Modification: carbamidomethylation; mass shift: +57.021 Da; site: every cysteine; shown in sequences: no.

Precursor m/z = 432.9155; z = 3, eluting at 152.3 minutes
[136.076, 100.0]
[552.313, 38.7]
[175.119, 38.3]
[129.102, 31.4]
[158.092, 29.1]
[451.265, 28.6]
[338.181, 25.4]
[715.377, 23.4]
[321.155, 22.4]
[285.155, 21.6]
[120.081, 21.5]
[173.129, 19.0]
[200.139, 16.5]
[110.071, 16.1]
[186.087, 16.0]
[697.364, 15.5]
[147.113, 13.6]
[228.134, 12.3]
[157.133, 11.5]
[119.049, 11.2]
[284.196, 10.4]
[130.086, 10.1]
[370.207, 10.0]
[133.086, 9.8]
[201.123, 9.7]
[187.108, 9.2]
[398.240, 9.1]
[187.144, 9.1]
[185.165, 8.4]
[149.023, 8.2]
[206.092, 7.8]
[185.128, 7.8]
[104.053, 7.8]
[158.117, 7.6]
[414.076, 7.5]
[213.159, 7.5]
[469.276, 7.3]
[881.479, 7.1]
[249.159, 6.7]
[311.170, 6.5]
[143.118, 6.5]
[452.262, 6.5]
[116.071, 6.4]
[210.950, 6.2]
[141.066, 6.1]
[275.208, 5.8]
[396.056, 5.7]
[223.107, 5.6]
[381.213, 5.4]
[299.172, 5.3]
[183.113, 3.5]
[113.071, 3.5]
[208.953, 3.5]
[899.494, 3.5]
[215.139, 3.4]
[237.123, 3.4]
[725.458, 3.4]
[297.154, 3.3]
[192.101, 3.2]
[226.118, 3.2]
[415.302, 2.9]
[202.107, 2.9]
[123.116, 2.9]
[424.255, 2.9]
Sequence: NAVLAIYTIYR - 99%
Formula: C61H97N15O16
Calculated monoisotopic mass: 1295.7238 Da
Share of listed intensity explained: 57%
Bond coverage: 9 of 10
Source protein: Coatomer subunit beta (COPB1, P53618)
Organism: Homo sapiens
Measured neutral mass: 1295.725 Da
Ion assignments:
[136.076, 100.0] imm Y
[552.313, 38.7] y4
[175.119, 38.3] y1
[129.102, 31.4] n/a
[158.092, 29.1] a2
[451.265, 28.6] y3
[338.181, 25.4] y2
[715.377, 23.4] y5
[321.155, 22.4] y2-17
[285.155, 21.6] b3
[120.081, 21.5] n/a
[173.129, 19.0] n/a
[200.139, 16.5] n/a
[110.071, 16.1] n/a
[186.087, 16.0] b2
[697.364, 15.5] y5-18
[147.113, 13.6] n/a
[228.134, 12.3] n/a
[157.133, 11.5] internal LA-28
[119.049, 11.2] n/a
[284.196, 10.4] internal AVL
[130.086, 10.1] n/a
[370.207, 10.0] n/a
[133.086, 9.8] n/a
[201.123, 9.7] n/a
[187.108, 9.2] n/a
[398.240, 9.1] b4
[187.144, 9.1] internal TI-28
[185.165, 8.4] internal VL-28
[149.023, 8.2] n/a
[206.092, 7.8] n/a
[185.128, 7.8] internal LA
[104.053, 7.8] n/a
[158.117, 7.6] n/a
[414.076, 7.5] n/a
[213.159, 7.5] internal VL
[469.276, 7.3] b5
[881.479, 7.1] y7-18
[249.159, 6.7] n/a
[311.170, 6.5] n/a
[143.118, 6.5] n/a
[452.262, 6.5] n/a
[116.071, 6.4] n/a
[210.950, 6.2] n/a
[141.066, 6.1] n/a
[275.208, 5.8] n/a
[396.056, 5.7] n/a
[223.107, 5.6] n/a
[381.213, 5.4] b4-17
[299.172, 5.3] n/a
[183.113, 3.5] n/a
[113.071, 3.5] n/a
[208.953, 3.5] n/a
[899.494, 3.5] y7
[215.139, 3.4] internal TI
[237.123, 3.4] n/a
[725.458, 3.4] n/a
[297.154, 3.3] n/a
[192.101, 3.2] n/a
[226.118, 3.2] n/a
[415.302, 2.9] n/a
[202.107, 2.9] n/a
[123.116, 2.9] n/a
[424.255, 2.9] n/a

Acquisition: The sample under study is from Homo sapiens. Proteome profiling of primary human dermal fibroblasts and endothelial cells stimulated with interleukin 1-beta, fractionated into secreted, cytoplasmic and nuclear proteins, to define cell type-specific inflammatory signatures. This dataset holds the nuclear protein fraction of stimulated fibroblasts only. The sample was digested using trypsin. The method of fragmentation was HCD.